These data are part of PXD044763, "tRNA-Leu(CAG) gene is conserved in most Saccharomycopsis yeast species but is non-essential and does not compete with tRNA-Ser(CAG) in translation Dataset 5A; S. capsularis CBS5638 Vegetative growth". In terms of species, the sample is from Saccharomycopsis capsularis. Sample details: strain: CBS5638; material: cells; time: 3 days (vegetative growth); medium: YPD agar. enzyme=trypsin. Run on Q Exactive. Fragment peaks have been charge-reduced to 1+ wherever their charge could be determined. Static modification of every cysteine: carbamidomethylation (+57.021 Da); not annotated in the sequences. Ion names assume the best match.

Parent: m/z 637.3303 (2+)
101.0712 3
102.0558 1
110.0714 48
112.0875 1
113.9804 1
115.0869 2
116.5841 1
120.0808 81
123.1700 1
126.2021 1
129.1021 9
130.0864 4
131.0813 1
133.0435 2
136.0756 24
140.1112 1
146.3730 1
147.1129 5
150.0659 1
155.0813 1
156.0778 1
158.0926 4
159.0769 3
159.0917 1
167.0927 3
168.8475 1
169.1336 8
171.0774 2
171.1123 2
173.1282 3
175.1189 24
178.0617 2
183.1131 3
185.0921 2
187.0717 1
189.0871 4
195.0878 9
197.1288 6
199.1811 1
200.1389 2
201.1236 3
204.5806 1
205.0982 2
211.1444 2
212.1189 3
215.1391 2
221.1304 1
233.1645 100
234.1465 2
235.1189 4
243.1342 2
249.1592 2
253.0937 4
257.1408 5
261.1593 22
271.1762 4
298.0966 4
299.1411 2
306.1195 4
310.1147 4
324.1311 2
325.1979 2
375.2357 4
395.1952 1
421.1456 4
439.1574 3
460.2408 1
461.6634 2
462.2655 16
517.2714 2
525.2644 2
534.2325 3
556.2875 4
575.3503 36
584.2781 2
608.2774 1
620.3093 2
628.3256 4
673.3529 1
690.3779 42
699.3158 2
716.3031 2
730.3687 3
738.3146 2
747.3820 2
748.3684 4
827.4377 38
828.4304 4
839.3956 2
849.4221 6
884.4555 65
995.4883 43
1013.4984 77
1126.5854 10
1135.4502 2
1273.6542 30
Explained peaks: 175.1189 (y1+) | 375.2357 (y3+) | 462.2655 (y4+) | 575.3503 (y5+) | 690.3779 (y6+) | 827.4377 (y7+) | 884.4555 (y8+) | 1013.4984 (y9+) | 1126.5854 (y10+) | 261.1593 (b2+) | 584.2781 (b5+) | 699.3158 (b6+) | 158.0926 (y1-NH3+) | 271.1762 (y2-NH3+) | 673.3529 (y6-NH3+) | 995.4883 (y9-H2O+) | 233.1645 (a2+) | 556.2875 (a5+) | 628.3256 (precursor-H2O++) | 1273.6542 (precursor+) | 159.0769 (int(EG-CO)) | 167.0927 (int(GH-CO)) | 173.1282 (int(LS-CO)) | 183.1131 (int(LS-H2O)) | 187.0717 (int(EG)) | 195.0878 (int(GH)) | 201.1236 (int(LS)) | 215.1391 (int(IE-CO)) | 243.1342 (int(IE)) | 253.0937 (int(HD)) | 306.1195 (int(EGH-H2O)) | 310.1147 (int(GHD)) | 324.1311 (int(EGH)) | 439.1574 (int(EGHD)) | 102.0558 (imm(E)) | 110.0714 (imm(H)) | 112.0875 (imm(R-NH3)) | 120.0808 (imm(F))
Potential peptides: {"FIEGHDLSSLR": "almost certain"}
Calculated monoisotopic mass: 1272.6463 Da
Mass error: -0.2 ppm
Backbone bonds with an ion: 9 of 10
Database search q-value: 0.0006
Precursor neutral mass: 1272.646 Da
Order not shown by the fragments: S9-L10